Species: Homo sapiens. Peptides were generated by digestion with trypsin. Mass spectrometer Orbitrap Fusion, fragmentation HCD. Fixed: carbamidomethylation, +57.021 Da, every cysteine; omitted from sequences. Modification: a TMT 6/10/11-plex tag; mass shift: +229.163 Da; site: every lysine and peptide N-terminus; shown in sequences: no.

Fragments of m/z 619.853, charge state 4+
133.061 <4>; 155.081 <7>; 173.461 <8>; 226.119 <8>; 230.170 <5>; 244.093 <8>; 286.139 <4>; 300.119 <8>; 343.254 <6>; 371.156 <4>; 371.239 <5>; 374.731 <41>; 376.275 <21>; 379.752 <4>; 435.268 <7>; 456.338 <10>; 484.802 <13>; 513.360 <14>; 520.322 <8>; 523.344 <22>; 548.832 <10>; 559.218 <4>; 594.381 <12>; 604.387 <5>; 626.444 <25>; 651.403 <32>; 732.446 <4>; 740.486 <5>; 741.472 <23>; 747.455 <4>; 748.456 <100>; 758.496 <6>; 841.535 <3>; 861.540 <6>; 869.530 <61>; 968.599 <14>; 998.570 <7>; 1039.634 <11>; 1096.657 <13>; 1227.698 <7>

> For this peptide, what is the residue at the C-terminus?
K (lysine).

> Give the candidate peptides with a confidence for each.
IIGLDQVAGMSETALPGAFK
How sure: almost certain

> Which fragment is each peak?
155.081 [PG internal], 226.119 [PGA internal], 230.170 [cleaved tag], 244.093 [DQ internal], 286.139 [GLD internal], 343.254 [b1+], 374.731 [y5++], 376.275 [y1+], 456.338 [b2+], 513.360 [b3+], 523.344 [y2+], 594.381 [y3+], 626.444 [b4+], 651.403 [y4+], 741.472 [b5+], 748.456 [y5+], 841.535 [a6+], 861.540 [y6+], 869.530 [b6+], 968.599 [b7+], 1039.634 [b8+], 1096.657 [b9+], 1227.698 [b10+]

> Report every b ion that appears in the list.
b1, b2, b3, b4, b5, b6, b7, b8, b9 and b10.

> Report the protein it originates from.
Myosin-9 (MYH9, P35579), residues 618 to 637.

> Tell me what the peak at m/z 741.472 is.
For m/z 741.472, the assignment is b5+: the first 5 residues (IIGLD), charge 1+.